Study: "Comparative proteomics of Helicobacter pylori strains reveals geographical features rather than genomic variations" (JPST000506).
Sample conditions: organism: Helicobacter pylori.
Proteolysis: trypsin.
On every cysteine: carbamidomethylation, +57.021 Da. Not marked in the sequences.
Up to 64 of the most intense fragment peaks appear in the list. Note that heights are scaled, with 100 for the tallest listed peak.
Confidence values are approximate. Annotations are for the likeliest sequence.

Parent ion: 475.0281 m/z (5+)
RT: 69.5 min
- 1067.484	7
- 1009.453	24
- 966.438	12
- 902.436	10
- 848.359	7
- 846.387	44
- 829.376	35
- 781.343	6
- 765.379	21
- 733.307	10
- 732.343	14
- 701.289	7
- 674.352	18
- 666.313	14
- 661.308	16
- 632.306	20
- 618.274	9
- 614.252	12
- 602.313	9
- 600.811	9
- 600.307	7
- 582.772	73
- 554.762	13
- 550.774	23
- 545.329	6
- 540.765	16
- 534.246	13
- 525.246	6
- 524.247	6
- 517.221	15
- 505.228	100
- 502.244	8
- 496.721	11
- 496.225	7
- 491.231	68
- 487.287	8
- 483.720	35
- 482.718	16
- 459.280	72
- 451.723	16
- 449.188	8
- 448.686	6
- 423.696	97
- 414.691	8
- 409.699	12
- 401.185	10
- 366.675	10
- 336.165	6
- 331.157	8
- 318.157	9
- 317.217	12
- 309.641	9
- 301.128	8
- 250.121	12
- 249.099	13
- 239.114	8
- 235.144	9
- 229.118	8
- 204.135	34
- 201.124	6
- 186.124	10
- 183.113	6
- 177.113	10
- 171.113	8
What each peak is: y2 at 204.14; y3 at 317.22; y6 at 666.31; y7 at 829.38; y8 at 966.44; y8^2 at 483.72; y9 at 1067.48; y9^2 at 534.25; y10^2 at 582.77; y11^2 at 632.31; b2 at 229.12; b5 at 524.25; b6 at 661.31; b6^2 at 331.16; b7 at 732.34; b7^2 at 366.68; b8 at 846.39; b8^2 at 423.70; b9 at 1009.45; b9^2 at 505.23; b10^2 at 554.76; y2-H2O at 186.12; y5-CH4SO at 487.29; y6-CH4SO at 602.31; y7-CH4SO at 765.38; y8-CH4SO at 902.44; y8-CH4SO^2 at 451.72; y9-CH4SO^2 at 502.24; y10-CH4SO^2 at 550.77; y11-CH4SO^2 at 600.31; b8-H2O^2 at 414.69; b9-H2O^2 at 496.23; a2 at 201.12; internal IG at 171.11; internal TH at 239.11; internal HY at 301.13; internal PTH-H2O at 318.16; internal PTH at 336.17; internal PTHYDS at 701.29; y11-CH4SO^2 iso1 at 600.81
Rank 1: LDSHAHANYVVPTHYDSM[Oxidation]IGK
Chance of being right: 0.99
Mods: oxidation on M18
Explained intensity: 68%
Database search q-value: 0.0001
Observed mass: 2370.104 Da